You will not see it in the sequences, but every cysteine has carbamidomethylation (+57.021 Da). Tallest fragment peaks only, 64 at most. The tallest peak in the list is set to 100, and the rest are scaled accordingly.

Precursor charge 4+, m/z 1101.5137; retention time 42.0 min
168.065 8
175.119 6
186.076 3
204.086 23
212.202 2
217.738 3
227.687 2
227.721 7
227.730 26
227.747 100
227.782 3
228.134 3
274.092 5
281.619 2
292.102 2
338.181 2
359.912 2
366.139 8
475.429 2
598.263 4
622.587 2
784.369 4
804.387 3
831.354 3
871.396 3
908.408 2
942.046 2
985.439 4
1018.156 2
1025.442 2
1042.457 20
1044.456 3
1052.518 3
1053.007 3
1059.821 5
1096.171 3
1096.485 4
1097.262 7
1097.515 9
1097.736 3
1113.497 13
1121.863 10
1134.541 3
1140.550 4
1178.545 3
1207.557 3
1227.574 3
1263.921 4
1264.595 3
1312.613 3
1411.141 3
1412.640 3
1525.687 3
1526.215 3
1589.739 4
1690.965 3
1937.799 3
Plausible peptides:
#1 LDLNEDMSQPLSHYFINSSHNTYLTAGQLAGNSSVEMYR: 0.90
Formula: C190H288N52O65S2 | Error: -0.3 ppm | Bond coverage: 10 of 38 | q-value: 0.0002 | Neutral mass: 4402.026 Da | Residues the ladder does not order: L1-M7, S8-Q28, S34-V35, E36-M37
Peak labels: 175.12: y1; 338.18: y2; 598.26: y4; 784.37: y6; 871.40: y7; 985.44: y8; 1042.46: y9; 1113.50: y10; 831.35: b7; 1059.82: b28+++; 1097.52: b29+++; 1025.44: y9-NH3; 1097.26: precursor-NH3++++

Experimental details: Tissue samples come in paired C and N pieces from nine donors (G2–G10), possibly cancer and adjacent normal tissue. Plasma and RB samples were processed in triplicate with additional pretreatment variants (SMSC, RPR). Digestion protease: trypsin. The fragmentation method was HCD.